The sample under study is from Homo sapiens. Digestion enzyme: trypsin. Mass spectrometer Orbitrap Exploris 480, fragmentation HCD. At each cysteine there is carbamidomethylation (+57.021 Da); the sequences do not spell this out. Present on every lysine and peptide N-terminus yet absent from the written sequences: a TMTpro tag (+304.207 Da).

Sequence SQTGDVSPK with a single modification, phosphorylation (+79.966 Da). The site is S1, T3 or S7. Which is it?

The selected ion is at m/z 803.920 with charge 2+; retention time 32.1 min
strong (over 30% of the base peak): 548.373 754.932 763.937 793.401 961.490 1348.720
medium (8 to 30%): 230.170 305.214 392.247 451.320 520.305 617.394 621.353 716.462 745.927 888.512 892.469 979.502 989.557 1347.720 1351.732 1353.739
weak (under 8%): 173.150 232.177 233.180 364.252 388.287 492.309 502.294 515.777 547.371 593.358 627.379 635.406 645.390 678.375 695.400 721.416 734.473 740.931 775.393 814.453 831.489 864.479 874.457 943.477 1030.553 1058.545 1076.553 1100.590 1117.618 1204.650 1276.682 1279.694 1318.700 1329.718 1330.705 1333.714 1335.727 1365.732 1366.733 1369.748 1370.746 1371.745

b3+ at 621.353, b5+ at 793.401 and b6+ at 892.469 will fit S7 but will not fit T3. b1+ at 392.247, b5+ at 793.401 and b6+ at 892.469: consistent with S7, not with S1. It is on S7, making the peptide SQTGDVS(ph)PK.

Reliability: firm, 99%
Peak labels:
tag ion: 305.214
a1+: 364.252
b1+: 392.247
y1+: 451.320
a2+: 492.309
b2-H2O+: 502.294
b2+: 520.305
y2+: 548.373
a3+: 593.358
y3-H3PO4+: 617.394
b3+: 621.353
b4+: 678.375
y4-H3PO4+: 716.462
parent-H3PO4++: 754.932
b5-H2O+: 775.393
b5+: 793.401
y5-H3PO4+: 831.489
a6+: 864.479
b6-H2O+: 874.457
y6-H3PO4+: 888.512
b6+: 892.469
b7-H3PO4+: 961.490
y7-H3PO4+: 989.557
b8-H3PO4+: 1058.545
y8-H3PO4+: 1117.618